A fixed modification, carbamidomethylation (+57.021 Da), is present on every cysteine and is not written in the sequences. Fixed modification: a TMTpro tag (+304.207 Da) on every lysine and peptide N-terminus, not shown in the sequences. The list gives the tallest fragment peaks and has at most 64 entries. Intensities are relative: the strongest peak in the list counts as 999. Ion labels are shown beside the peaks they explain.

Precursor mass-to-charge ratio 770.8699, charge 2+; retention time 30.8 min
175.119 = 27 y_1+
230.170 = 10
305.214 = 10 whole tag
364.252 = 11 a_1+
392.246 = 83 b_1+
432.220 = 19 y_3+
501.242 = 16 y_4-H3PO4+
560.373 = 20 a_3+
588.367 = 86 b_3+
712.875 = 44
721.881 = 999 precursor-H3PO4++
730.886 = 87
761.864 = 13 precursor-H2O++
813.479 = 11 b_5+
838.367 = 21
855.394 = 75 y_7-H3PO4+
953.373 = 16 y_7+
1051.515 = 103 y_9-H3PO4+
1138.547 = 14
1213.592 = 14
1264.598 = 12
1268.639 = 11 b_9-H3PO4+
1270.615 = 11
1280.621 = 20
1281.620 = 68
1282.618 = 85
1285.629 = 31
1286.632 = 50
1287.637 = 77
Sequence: SPVPQES(ph)QER
How sure: 99%
Modified residues: phosphorylation on S7
Precursor mass error: -0.2 ppm
Matched intensity: 73%
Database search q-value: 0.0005
Organism: Homo sapiens
Residues whose order the peaks leave open: P2-V3, P4-Q5, E6-S7, Q8-E9

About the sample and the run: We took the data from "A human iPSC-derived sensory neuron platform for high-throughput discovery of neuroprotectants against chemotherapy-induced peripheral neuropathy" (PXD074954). Origin (species): Homo sapiens. Recorded for this sample: run type: fraction series; extract: Fe-NTA phosphopeptide enrichment; fraction: 19. The enzyme used for digestion was trypsin. Fragment spectra were generated by HCD and measured on Orbitrap Ascend.